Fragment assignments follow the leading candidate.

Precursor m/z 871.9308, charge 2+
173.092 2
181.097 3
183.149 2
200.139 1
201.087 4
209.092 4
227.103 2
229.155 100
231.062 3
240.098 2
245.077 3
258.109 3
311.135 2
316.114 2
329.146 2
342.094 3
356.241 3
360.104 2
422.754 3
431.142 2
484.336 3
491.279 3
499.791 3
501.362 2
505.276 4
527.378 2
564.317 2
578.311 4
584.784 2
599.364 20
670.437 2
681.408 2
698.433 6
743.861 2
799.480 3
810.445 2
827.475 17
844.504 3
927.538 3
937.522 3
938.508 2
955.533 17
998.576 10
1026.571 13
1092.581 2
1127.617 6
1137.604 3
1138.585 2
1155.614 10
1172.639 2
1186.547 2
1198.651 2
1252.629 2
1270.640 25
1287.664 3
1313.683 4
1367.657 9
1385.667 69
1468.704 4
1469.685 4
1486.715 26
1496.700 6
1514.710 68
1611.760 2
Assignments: 229.16 (y2 +PL) | 200.14 (b2 +AK) | 356.24 (b3 +R) | 484.34 (b4 +K) | 599.36 (b5 +D) | 698.43 (b6 +V) | 827.48 (b7 +E) | 955.53 (b8 +Q) | 1026.57 (b9 +A) | 1155.61 (b10 +E) | 578.31 (b10 2+) | 1270.64 (b11 +D) | 1385.67 (b12 +D) | 1514.71 (b13 +E) | 1611.76 (b14 +P) | 681.41 (b6-NH3) | 810.45 (b7-NH3) | 937.52 (b8-H2O) | 938.51 (b8-NH3) | 505.28 (b9-NH3 2+) | 1137.60 (b10-H2O) | 1138.59 (b10-NH3) | 1252.63 (b11-H2O) | 1367.66 (b12-H2O) | 1496.70 (b13-H2O) | 670.44 (a6) | 799.48 (a7) | 927.54 (a8) | 998.58 (a9) | 1127.62 (a10) | 1486.72 (a13) | 173.09 (internal-AE-CO) | 201.09 (internal-AE) | 209.09 (internal-EP-H2O) | 227.10 (internal-EP) | 231.06 (internal-DD) | 240.10 (internal-EQ-H2O) | 245.08 (internal-ED) | 258.11 (internal-EQ) | 311.14 (internal-EQA-H2O) | 316.11 (internal-AED) | 329.15 (internal-EQA) | 342.09 (internal-EDD-H2O) | 360.10 (internal-EDD) | 431.14 (internal-AEDD)
Best hit: AKRKDVEQAEDDEPL
Probability: 0.99
Mods: none | Calculated monoisotopic mass: 1741.8483 Da | Precursor error: -0.7 ppm | Explained intensity: 91% | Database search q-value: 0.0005 | Source protein: Pescadillo homolog (lpd-7, Q95Y89) | Protein positions: 276-290 | Organism: Caenorhabditis elegans | Observed mass: 1741.847 Da | Residues the ladder does not order: A1-K2

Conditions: Taxonomy: Caenorhabditis elegans. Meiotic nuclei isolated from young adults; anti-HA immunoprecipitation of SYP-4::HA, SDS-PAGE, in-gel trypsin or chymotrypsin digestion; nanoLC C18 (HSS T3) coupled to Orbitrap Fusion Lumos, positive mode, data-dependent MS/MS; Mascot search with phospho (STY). Experimental condition: strain: syp-4::ha(ie29); gfp::cosa-1(meIs8); genotype: HA-tagged SYP-4, GFP-tagged COSA-1; material: meiotic nuclei from germline; time: young adult (48 hours after L1); medium: peptone-enriched nematode growth medium with E. coli OP50; treatment: bait: anti-HA antibody (SYP-4::HA); extract: anti-HA immunoprecipitation, in-gel digestion. The proteins underwent chymotrypsin digestion.